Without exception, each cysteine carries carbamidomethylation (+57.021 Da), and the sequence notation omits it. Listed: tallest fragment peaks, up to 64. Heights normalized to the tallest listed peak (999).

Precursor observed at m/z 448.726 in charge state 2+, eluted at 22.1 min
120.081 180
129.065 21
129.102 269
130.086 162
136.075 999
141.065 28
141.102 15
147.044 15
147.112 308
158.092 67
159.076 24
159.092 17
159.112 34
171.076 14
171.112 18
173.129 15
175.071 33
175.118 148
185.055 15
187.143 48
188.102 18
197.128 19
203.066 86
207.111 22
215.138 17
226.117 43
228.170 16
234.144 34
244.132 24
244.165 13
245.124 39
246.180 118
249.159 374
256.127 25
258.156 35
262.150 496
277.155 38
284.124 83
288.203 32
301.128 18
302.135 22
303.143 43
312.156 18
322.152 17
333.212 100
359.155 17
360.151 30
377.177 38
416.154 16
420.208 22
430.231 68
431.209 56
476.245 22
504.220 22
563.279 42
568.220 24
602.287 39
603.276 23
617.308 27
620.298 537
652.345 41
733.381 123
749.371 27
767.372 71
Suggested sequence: YLGSVDSR
Confidence in the match: very strong
Calculated mass: 895.4399 Da
Intensity explained: 61%
Bonds covered: 7 of 7
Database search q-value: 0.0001
Species: Mus musculus
Measured neutral mass: 895.437 Da
Residues the ladder does not order: none
Marked peaks:
120.081 180 unassigned
129.065 21 unassigned
129.102 269 unassigned
130.086 162 unassigned
136.075 999 immonium Y
141.065 28 unassigned
141.102 15 unassigned
147.044 15 unassigned
147.112 308 unassigned
158.092 67 y1-NH3
159.076 24 unassigned
159.092 17 unassigned
159.112 34 unassigned
171.076 14 unassigned
171.112 18 int(LG)
173.129 15 unassigned
175.071 33 int(DS-CO)
175.118 148 y1
185.055 15 int(DS-H2O)
187.143 48 unassigned
188.102 18 unassigned
197.128 19 unassigned
203.066 86 int(DS)
207.111 22 unassigned
215.138 17 unassigned
226.117 43 unassigned
228.170 16 unassigned
234.144 34 unassigned
244.132 24 unassigned
244.165 13 unassigned
245.124 39 y2-NH3
246.180 118 unassigned
249.159 374 a2
256.127 25 unassigned
258.156 35 unassigned
262.150 496 y2
277.155 38 b2
284.124 83 int(SVD-H2O)
288.203 32 unassigned
301.128 18 unassigned
302.135 22 int(SVD)
303.143 43 unassigned
312.156 18 unassigned
322.152 17 unassigned
333.212 100 unassigned
359.155 17 int(GSVD)
360.151 30 y3-NH3
377.177 38 y3
416.154 16 unassigned
420.208 22 unassigned
430.231 68 unassigned
431.209 56 unassigned
476.245 22 y4
504.220 22 unassigned
563.279 42 y5
568.220 24 unassigned
602.287 39 y6-H2O
603.276 23 y6-NH3
617.308 27 unassigned
620.298 537 y6
652.345 41 unassigned
733.381 123 y7
749.371 27 unassigned
767.372 71 unassigned

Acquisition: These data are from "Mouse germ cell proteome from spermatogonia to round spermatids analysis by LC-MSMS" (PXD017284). Derived from Mus musculus. The sample: material: male germ cells; fraction: fraction 1. The protein sample was treated with trypsin for digestion. Fragmentation was carried out by HCD, with Q Exactive HF as the instrument.